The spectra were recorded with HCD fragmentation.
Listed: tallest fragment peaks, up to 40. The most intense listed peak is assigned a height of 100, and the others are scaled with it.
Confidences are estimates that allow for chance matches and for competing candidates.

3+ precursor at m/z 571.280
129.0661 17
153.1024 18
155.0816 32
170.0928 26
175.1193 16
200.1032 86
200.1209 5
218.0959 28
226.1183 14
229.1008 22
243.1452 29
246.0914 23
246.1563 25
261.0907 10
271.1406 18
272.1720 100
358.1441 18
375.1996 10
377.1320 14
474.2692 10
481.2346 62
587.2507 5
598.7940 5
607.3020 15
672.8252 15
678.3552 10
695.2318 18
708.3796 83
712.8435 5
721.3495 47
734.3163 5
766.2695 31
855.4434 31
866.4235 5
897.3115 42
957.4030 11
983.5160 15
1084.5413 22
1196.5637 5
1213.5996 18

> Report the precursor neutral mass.
By the relation M = (m/z − 1.00728) × 3, M is 1710.818 Da.

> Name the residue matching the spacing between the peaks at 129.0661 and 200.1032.
The separation is 71.0371, consistent with alanine (A) at residue mass 71.0371.

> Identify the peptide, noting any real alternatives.
AGAAPMETQFPHVEAR
P(correct): 99%
Runners-up: nothing close

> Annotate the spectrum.
- 129.0661: b2
- 175.1193: y1
- 200.1032: b3
- 229.1008: internal PM
- 243.1452: a4
- 246.1563: y2
- 261.0907: internal ME
- 271.1406: b4
- 358.1441: internal PME
- 375.1996: y3
- 474.2692: y4
- 587.2507: internal PMETQ
- 598.7940: y10-NH3²⁺
- 607.3020: y10²⁺
- 672.8252: y11²⁺
- 708.3796: y6
- 721.3495: y12²⁺
- 734.3163: internal PMETQF
- 855.4434: y7
- 983.5160: y8
- 1196.5637: y10-NH3
- 1213.5996: y10

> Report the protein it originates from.
Testis-expressed protein 13A (TEX13A, Q9BXU3), residues 216 to 231.

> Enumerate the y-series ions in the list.
y1, y2, y3, y4, y6, y7, y8, y10, y11 and y12.